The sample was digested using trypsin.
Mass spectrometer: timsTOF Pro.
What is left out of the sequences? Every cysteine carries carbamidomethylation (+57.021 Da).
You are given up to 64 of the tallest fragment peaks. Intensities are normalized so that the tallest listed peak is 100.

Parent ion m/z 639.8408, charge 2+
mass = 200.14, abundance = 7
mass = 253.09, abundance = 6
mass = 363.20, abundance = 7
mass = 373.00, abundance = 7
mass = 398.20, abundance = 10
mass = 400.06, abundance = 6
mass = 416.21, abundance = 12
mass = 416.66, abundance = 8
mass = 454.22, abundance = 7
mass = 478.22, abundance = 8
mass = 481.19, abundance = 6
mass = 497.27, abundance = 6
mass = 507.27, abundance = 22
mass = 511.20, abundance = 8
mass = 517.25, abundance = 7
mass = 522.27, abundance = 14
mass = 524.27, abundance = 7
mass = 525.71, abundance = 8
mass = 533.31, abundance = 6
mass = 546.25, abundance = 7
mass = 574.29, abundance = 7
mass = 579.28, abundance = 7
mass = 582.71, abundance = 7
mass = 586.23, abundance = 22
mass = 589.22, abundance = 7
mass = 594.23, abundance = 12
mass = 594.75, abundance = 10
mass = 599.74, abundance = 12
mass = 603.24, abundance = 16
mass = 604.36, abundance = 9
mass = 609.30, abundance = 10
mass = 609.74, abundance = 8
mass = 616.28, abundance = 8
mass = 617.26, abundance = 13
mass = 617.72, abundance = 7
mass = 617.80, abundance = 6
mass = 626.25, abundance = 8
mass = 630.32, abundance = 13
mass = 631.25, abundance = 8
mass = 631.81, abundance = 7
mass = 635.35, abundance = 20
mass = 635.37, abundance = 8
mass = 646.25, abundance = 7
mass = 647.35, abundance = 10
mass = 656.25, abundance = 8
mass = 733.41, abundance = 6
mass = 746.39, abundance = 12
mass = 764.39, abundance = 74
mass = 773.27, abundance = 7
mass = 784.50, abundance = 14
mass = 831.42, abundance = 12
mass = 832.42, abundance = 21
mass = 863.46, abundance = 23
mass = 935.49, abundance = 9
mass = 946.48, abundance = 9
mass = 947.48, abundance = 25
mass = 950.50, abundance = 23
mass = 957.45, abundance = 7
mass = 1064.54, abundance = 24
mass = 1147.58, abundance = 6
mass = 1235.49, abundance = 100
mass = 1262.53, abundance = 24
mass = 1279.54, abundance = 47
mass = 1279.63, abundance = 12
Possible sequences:
1. LTNSVELFAER	very strong, 99%
Modifications: none
Taxon: Plasmodium berghei
Observed mass: 1277.667 Da
Residues whose order the peaks leave open: L1-T2, F8-R11
Ions assigned:
* 398.20 = b4-H2O
* 416.21 = b4
* 497.27 = b5-H2O
* 522.27 = y4
* 574.29 = y10-H2O^2
* 635.35 = y5
* 746.39 = y6-H2O
* 764.39 = y6
* 863.46 = y7
* 950.50 = y8
* 1064.54 = y9
* 1147.58 = y10-H2O